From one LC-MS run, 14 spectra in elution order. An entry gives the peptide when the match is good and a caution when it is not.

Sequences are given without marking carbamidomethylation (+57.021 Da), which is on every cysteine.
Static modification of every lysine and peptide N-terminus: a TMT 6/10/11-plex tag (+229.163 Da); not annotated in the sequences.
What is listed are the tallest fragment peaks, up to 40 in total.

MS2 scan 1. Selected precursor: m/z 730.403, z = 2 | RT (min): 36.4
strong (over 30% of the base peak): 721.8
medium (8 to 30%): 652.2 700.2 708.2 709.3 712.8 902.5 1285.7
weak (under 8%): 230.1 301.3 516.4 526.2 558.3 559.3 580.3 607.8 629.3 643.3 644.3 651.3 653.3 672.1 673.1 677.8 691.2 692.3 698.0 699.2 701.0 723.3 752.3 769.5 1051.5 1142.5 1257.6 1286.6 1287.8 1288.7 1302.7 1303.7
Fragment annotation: y6 = 691.2, y8 +PN = 902.5, b1 +A = 301.3, b3 +TR = 558.3, b5 +PN = 769.5, b8 +PGQ = 1051.5, b9(2+) +Y = 607.8, b10 +A = 1285.7, b10(2+) = 643.3, b5-NH3 = 752.3, a10 = 1257.6, precursor-H2O(2+) = 721.8, b3+i = 559.3, y6+i = 692.3, b10+i = 1286.6
Top candidate: ATRPNPGQYAR [very strong, 99%]
Calculated mass: 1458.7894 Da
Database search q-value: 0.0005
Organism: Paratrimastix pyriformis
Measured neutral mass: 1458.791 Da

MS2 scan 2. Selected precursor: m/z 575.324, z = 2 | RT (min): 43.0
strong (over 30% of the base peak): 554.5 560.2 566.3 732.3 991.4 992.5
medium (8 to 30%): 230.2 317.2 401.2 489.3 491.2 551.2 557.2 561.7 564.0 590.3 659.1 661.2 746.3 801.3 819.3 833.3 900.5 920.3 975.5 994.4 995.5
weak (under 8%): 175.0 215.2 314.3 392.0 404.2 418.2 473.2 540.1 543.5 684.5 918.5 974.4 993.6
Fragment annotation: y1 +R = 175.0, y4 +SVG = 418.2, y5 +A = 489.3, y6 +A = 560.2, y7 +V = 659.1, y8 +S = 746.3, y9 +S = 833.3, b1 +S = 317.2, b2 +S = 404.2, b3 +S = 491.2, b4 +V = 590.3, b5 +A = 661.2, b6 +A = 732.3, b7 +S = 819.3, b8 +V = 918.5, b9 +G = 975.5, y2-NH3 = 215.2, y4-NH3 = 401.2, b3-H2O = 473.2, b7-H2O = 801.3, b8-H2O = 900.5, precursor-H2O(2+) = 566.3
Top candidate: SSSVAASVGR [very strong, 99%]
Calculated mass: 1148.6352 Da
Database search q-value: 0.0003
Organism: Paratrimastix pyriformis
Measured neutral mass: 1148.633 Da

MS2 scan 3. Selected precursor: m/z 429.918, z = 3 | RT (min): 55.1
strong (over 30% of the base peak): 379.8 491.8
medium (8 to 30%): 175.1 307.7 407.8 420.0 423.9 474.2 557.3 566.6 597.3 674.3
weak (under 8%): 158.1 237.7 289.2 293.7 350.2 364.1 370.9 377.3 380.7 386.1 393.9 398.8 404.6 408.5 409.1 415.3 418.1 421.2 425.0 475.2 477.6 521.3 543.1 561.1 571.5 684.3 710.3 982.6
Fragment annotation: y1 +R = 175.1, y4 +PAM = 474.2, y4(2+) = 237.7, y5 +S = 561.1, y6 +L = 674.3, b3(2+) +RVE = 307.7, b5(2+) +LS = 407.8, b7 +PA = 982.6, b7(2+) = 491.8, b8(2+) +M = 557.3, y1-NH3 = 158.1, b3-NH3 = 597.3, b5-H2O(2+) = 398.8, precursor-H2O(3+) = 423.9, y4+i = 475.2
Top candidate: RVELSPAMR [very strong, 99%]
Calculated mass: 1286.7332 Da
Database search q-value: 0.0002
Organism: Paratrimastix pyriformis
Measured neutral mass: 1286.732 Da

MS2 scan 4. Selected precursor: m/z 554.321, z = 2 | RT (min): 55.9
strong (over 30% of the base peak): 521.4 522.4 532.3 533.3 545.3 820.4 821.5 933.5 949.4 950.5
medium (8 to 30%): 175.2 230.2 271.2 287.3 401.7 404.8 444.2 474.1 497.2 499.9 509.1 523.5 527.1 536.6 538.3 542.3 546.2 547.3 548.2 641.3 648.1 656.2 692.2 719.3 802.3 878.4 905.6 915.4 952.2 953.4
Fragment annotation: y1 +R = 175.2, b1 +G = 287.3, b3 +PY = 547.3, b5 +TA = 719.3, b6 +T = 820.4, b7 +I = 933.5, y2-NH3 = 271.2, b6-H2O = 802.3, b7-H2O = 915.4, precursor-H2O(2+) = 545.3
Top candidate: GPYTATIR [very strong, 99%]
Calculated mass: 1106.6287 Da
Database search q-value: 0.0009
Organism: Paratrimastix pyriformis
Measured neutral mass: 1106.627 Da

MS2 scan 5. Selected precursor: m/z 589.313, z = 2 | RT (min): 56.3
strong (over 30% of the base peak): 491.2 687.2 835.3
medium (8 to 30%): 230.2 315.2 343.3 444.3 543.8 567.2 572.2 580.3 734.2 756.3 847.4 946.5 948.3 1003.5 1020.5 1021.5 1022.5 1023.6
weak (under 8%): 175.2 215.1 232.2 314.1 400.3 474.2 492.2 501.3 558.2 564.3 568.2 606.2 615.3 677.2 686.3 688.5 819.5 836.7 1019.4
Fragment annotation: y1 +R = 175.2, y2 +G = 232.2, y4 +CV = 491.2, y5 +D = 606.2, y6 +A = 677.2, y7 +G = 734.2, y8 +T = 835.3, b1 +L = 343.3, b2 +T = 444.3, b3 +G = 501.3, b4 +A = 572.2, b5 +D = 687.2, b6 +C = 847.4, b7 +V = 946.5, b8 +G = 1003.5, y2-NH3 = 215.1, y3-NH3 = 314.1, y4-NH3 = 474.2, a1 = 315.2, a6 = 819.5, precursor-H2O(2+) = 580.3, y4+i = 492.2
Top candidate: LTGADCVGR [very strong, 99%]
Calculated mass: 1176.6124 Da
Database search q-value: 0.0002
Organism: Paratrimastix pyriformis
Measured neutral mass: 1176.611 Da

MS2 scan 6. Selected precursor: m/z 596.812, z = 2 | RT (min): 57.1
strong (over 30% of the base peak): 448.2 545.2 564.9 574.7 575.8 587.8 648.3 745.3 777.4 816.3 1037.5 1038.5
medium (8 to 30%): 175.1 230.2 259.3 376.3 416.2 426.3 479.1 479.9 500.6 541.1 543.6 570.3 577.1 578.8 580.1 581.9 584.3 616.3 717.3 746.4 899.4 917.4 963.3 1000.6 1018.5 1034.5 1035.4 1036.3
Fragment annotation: y1 +R = 175.1, y4 +ATT = 448.2, y5 +E = 577.1, y6 +A = 648.3, y7 +E = 777.4, b1 +W = 416.2, b2 +E = 545.2, b3 +A = 616.3, b4 +E = 745.3, b5 +A = 816.3, b6 +T = 917.4, b7 +T = 1018.5, b6-H2O = 899.4, a4 = 717.3, precursor-H2O(2+) = 587.8, b4+i = 746.4
Top candidate: WEAEATTR [very strong, 99%]
Calculated mass: 1191.6087 Da
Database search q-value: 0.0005
Organism: Paratrimastix pyriformis
Measured neutral mass: 1191.609 Da

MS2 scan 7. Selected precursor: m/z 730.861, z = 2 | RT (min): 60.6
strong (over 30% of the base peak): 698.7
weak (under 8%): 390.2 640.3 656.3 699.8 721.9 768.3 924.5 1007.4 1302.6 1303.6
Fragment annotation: b1 +C = 390.2
Top candidate: CM(ox)GVCMTK [strong, 90%]
Calculated mass: 1459.7061 Da
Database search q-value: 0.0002
Organism: Paratrimastix pyriformis
Measured neutral mass: 1459.707 Da

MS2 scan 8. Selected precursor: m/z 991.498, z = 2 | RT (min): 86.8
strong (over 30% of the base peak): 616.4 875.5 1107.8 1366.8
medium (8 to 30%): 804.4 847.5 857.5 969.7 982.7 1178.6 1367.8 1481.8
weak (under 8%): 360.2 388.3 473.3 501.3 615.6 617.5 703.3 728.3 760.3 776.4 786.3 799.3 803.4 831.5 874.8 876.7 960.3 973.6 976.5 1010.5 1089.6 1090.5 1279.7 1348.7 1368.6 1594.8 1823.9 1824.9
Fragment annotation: y6 = 728.3, y7 +A = 799.3, y9 +PN = 1010.5, y10 +P = 1107.8, y11 +A = 1178.6, y12 +T = 1279.7, y13 +S = 1366.8, y14 +D = 1481.8, y15 +I = 1594.8, b2 +GT = 388.3, b3 +I = 501.3, b4 +D = 616.4, b5 +S = 703.3, b6 +T = 804.4, b7 +A = 875.5, y10-H2O = 1089.6, y10-NH3 = 1090.5, y13-H2O = 1348.7, b6-H2O = 786.3, b7-H2O = 857.5, a2 = 360.2, a3 = 473.3, a6 = 776.4, a7 = 847.5, precursor-H2O(2+) = 982.7, b4+i = 617.5, b7+i = 876.7, y13+i = 1367.8
Top candidate: GTIDSTAPPNASSMTFR [very strong, 99%]
Calculated mass: 1980.9778 Da
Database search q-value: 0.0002
Organism: Paratrimastix pyriformis
Measured neutral mass: 1980.981 Da

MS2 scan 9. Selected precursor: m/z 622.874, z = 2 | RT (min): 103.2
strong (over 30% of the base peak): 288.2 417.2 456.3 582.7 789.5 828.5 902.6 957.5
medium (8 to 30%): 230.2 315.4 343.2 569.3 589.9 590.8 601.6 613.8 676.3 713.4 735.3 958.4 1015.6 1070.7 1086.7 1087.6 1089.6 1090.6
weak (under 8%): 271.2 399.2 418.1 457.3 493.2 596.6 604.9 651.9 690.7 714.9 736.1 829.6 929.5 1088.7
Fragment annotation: y2 +LR = 288.2, y3 +E = 417.2, y6 +GSD = 676.3, y7 +L = 789.5, y8 +L = 902.6, b1 +L = 343.2, b2 +L = 456.3, b3 +L = 569.3, b5 +GS = 713.4, b6 +D = 828.5, b7 +E = 957.5, b8 +L = 1070.7, y2-NH3 = 271.2, y3-H2O = 399.2, a1 = 315.4, a7 = 929.5, precursor-H2O(2+) = 613.8, y3+i = 418.1, b2+i = 457.3, b6+i = 829.6, b7+i = 958.4
Top candidate: LLLGSDELR [very strong, 99%]
Calculated mass: 1243.7339 Da
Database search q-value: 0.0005
Organism: Paratrimastix pyriformis
Measured neutral mass: 1243.733 Da

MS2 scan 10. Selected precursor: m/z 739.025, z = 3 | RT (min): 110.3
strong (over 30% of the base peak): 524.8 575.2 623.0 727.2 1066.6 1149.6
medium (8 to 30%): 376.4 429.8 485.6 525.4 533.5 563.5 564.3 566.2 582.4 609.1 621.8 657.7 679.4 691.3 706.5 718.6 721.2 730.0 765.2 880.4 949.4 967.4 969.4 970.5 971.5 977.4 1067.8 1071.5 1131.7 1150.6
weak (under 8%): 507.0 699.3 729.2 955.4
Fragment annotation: y5 = 609.1, y7 +GV = 765.2, y8 +D = 880.4, y11 +PAT = 1149.6, y11(2+) = 575.2, b4 = 706.5, b6 +CT = 967.4, b7 +V = 1066.6, b16(2+) = 977.4, y6-NH3 = 691.3, b6-H2O = 949.4, y11+i = 1150.6
Top candidate: FTLDCTVPATDGVM(ox)EASR [strong, 90%]
Calculated mass: 2214.0500 Da
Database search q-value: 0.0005
Organism: Paratrimastix pyriformis
Measured neutral mass: 2214.053 Da

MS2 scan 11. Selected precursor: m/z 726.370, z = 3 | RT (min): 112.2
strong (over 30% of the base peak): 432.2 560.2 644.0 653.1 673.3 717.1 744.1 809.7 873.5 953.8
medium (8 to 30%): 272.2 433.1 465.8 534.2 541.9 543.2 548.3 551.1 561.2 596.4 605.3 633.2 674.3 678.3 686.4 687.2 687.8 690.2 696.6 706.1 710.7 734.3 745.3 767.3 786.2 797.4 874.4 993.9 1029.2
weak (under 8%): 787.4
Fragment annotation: y2 +PR = 272.2, y6 = 786.2, y12(2+) = 717.1, b8(2+) = 465.8, b10(2+) +CT = 596.4, b12(2+) +LS = 696.6, b16(2+) = 953.8, y3 or b2 = 432.2, y4-NH3 or b4-NH3 = 543.2, y4 or b4 = 560.2, b11-H2O(2+) or y11-H2O(2+) = 644.0, y11(2+) or b11(2+) = 653.1, y5 or b5 = 673.3, b13-H2O(2+) or y13-H2O(2+) = 744.1, b14(2+) or y14(2+) = 809.7, y6+i = 787.4
Top candidate: DSGALAEGCTLSILQCPR [strong, 90%]
Calculated mass: 2176.0819 Da
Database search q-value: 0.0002
Organism: Paratrimastix pyriformis
Measured neutral mass: 2176.088 Da

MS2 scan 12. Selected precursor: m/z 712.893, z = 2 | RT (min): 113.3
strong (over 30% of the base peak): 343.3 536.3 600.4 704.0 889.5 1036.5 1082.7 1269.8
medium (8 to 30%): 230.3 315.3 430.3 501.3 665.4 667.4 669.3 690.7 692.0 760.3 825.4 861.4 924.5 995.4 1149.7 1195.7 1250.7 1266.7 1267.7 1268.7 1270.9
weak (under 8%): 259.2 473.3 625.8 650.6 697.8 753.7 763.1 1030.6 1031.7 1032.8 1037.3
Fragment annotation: y4 = 536.3, y5 +E = 665.4, y6 +C = 825.4, y7 +V = 924.5, y8 +A = 995.4, y9 +S = 1082.7, b1 +L = 343.3, b2 +S = 430.3, b3 +A = 501.3, b4 +V = 600.4, b5 +C = 760.3, b6 +E = 889.5, b7 +F = 1036.5, b8 +I = 1149.7, b9 +T = 1250.7, y2-NH3 = 259.2, a1 = 315.3, a3 = 473.3, a6 = 861.4, precursor-H2O(2+) = 704.0, b7+i = 1037.3
Top candidate: LSAVCEFITR [very strong, 99%]
Calculated mass: 1423.7696 Da
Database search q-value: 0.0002
Measured neutral mass: 1423.771 Da

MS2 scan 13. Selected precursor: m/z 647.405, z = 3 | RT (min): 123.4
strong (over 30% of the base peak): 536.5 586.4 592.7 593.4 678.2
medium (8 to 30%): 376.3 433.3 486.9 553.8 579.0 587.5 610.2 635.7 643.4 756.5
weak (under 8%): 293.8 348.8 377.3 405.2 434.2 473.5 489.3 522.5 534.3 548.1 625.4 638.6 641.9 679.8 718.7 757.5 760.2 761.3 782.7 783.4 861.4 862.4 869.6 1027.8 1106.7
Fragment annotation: y1 +K = 376.3, y2 +L = 489.3, y3 +P = 586.4, y3(2+) = 293.8, y4 +G = 643.4, y5 +L = 756.5, y6 +L = 869.6, b4(2+) = 348.8, b5(2+) +L = 405.2, b6(2+) +Y = 486.9, b7(2+) +V = 536.5, b8(2+) +L = 592.7, b10(2+) +LG = 678.2, y4-H2O = 625.4, y1+i = 377.3, y3+i = 587.5, y5+i = 757.5
Top candidate: EVTHLYVLLGPLK [very strong, 99%]
Calculated mass: 1939.1912 Da
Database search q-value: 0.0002
Organism: Paratrimastix pyriformis
Measured neutral mass: 1939.193 Da

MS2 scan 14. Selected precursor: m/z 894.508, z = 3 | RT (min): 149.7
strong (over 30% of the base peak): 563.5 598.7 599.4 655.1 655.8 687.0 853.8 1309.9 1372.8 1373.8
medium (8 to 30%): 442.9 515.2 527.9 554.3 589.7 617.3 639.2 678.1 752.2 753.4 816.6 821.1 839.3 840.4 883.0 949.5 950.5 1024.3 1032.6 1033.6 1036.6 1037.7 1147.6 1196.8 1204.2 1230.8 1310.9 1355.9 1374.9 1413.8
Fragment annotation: y5 = 617.3, y9 = 1032.6, y13 = 1372.8, y13(2+) = 687.0, b3 +LTA = 515.2, b8(2+) = 442.9, b11(2+) +LGA = 563.5, b12 +A = 1196.8, b13 +I = 1309.9, b13(2+) = 655.8, b18(2+) = 883.0, b23(2+) = 1147.6, y13-H2O(2+) = 678.1, b10-H2O = 1036.6, b17-H2O(2+) = 816.6, b21-H2O(2+) = 1024.3, b13+i = 1310.9, y13+i = 1373.8
Top candidate: LTASGPGALGAAIPATANSTIDLLTR [weak, 60%]
Measured neutral mass: 2680.502 Da

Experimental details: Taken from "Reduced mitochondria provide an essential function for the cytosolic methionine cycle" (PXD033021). Organism: Paratrimastix pyriformis. Conditions of this sample: material: cells; tmt channels: differential centrifugation subcellular fractions (LOPIT). Protein digestion was performed with trypsin. Instrument and fragmentation method: Orbitrap Fusion, CID. Fragments were measured at unit resolution, so match them within 0.5 m/z.